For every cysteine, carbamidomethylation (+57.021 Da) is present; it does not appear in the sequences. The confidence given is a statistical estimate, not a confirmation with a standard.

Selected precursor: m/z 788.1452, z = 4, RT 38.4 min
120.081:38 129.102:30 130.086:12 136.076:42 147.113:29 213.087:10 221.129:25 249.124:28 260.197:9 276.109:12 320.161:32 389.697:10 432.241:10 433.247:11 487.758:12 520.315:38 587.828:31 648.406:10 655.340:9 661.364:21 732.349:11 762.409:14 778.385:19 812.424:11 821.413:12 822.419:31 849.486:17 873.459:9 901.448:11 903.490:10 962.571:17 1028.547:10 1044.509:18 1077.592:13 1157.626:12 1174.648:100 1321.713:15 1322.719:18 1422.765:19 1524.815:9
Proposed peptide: [+42.0106]-NHKLENITAGNNDYTTFPDLSNKPYLK
Certainty: 0.90
Runners-up: none
Modified residues: acetylation on the N-terminus
Formula: C140H213N37O46
Theoretical neutral mass: 3148.5465 Da
Error: +1.6 ppm
Intensity explained: 81%
Fragment ions: F immonium 120.081, y1-H2O 129.102, y1-NH3 130.086, Y immonium 136.076, y1 147.113, PD internal 213.087, TF-CO internal 221.129, TF internal 249.124, y2 260.197, b2-H2O 276.109, b6++ 389.697, b8-H2O++ 487.758, y4 520.315, y10++ 587.828, y5 648.406, PDLSNK internal 655.340, y11++ 661.364, b13++ 732.349, y13++ 762.409, b6 778.385, y7 849.486, b7-H2O 873.459, y15++ 901.448, y8 962.571, y9 1077.592, y10-NH3 1157.626, y10 1174.648, y11 1321.713, y11 isotope 1322.719, y12 1422.765

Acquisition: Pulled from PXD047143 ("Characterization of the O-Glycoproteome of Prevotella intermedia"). The sample derives from Prevotella intermedia ATCC 25611 = DSM 20706. Experimental condition: strain: ATCC 25611. Enzyme: trypsin. Spectra from Orbitrap Fusion Lumos.